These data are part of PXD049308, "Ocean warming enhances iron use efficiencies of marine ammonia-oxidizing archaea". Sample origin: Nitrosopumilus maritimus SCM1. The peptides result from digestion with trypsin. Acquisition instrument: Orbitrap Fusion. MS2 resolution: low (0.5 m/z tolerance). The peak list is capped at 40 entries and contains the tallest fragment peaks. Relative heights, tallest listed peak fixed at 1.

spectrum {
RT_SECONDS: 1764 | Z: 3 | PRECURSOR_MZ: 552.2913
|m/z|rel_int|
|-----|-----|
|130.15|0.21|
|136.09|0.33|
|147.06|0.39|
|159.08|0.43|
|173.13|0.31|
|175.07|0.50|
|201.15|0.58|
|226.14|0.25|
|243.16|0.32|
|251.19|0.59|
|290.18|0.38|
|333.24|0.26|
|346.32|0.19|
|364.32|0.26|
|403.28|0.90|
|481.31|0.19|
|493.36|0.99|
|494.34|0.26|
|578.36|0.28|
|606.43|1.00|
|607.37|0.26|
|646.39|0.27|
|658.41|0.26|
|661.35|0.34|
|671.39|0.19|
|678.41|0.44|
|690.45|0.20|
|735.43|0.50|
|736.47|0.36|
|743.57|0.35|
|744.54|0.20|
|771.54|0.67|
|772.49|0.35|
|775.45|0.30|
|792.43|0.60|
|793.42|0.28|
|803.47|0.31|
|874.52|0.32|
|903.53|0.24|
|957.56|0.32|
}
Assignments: 175.07 = y1; 251.19 = b2; 290.18 = y2; 346.32 = b3-H2O; 364.32 = b3; 403.28 = y3; 493.36 = b4; 494.34 = b4+i; 578.36 = a5; 606.43 = b5; 607.37 = b5+i; 646.39 = y10²⁺; 678.41 = y5; 735.43 = b6; 775.45 = y6-NH3; 792.43 = y6; 793.42 = y6+i
Best hit: HLLELEQNQFIDR
Chance of being right: 0.99
Modified residues: none
Mass error: +2.8 ppm
Intensity explained: 52%
Cleavages seen: 10 of 12
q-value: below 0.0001
Protein match: Riboflavin kinase (Nmar_1301, A9A2F8)
Location: 46-58